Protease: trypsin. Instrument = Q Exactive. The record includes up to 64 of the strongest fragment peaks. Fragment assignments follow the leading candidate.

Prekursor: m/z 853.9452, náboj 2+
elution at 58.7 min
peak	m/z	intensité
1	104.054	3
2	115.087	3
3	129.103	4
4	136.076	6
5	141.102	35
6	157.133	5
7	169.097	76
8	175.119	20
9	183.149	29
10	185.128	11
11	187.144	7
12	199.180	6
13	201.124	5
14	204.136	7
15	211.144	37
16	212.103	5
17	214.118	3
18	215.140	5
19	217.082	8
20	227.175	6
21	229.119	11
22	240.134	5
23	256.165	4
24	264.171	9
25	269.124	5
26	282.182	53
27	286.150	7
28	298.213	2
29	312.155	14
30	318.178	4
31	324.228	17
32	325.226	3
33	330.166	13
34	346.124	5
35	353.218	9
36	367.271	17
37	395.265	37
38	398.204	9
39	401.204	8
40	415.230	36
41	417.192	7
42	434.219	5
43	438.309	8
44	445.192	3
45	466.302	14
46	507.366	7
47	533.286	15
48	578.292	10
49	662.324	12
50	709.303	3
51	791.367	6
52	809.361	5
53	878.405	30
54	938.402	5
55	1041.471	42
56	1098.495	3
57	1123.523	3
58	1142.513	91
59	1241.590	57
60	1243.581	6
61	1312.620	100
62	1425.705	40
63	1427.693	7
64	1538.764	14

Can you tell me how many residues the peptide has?
A total of 15 residues.

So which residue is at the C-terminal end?
Arginine, symbol R.

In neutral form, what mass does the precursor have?
1705.876 Da, from (m/z − 1.00728) × 2.

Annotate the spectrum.
m/z 175.119: y1
m/z 434.219: y3
m/z 533.286: y4
m/z 662.324: y5
m/z 791.367: y6
m/z 878.405: y7
m/z 1041.471: y8
m/z 1142.513: y9
m/z 1241.590: y10
m/z 1312.620: y11
m/z 1425.705: y12
m/z 169.097: b2
m/z 282.182: b3
m/z 395.265: b4
m/z 466.302: b5
m/z 286.150: y2-NH3
m/z 417.192: y3-NH3
m/z 264.171: b3-H2O
m/z 141.102: a2
m/z 367.271: a4
m/z 438.309: a5
m/z 157.133: internal IA-CO
m/z 183.149: internal PI-CO
m/z 185.128: internal IA
m/z 199.180: internal II-CO
m/z 201.124: internal VT
m/z 211.144: internal PI
m/z 217.082: internal SE
m/z 227.175: internal II
m/z 229.119: internal EV
m/z 298.213: internal IIA
m/z 324.228: internal PII
m/z 346.124: internal SEE
m/z 445.192: internal SEEV
m/z 104.054: Imm-M
m/z 136.076: Imm-Y

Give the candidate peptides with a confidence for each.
{"APIIAVTYSEEVMQR": "very strong"}

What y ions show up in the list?
y1, y3, y4, y5, y6, y7, y8, y9, y10, y11 and y12.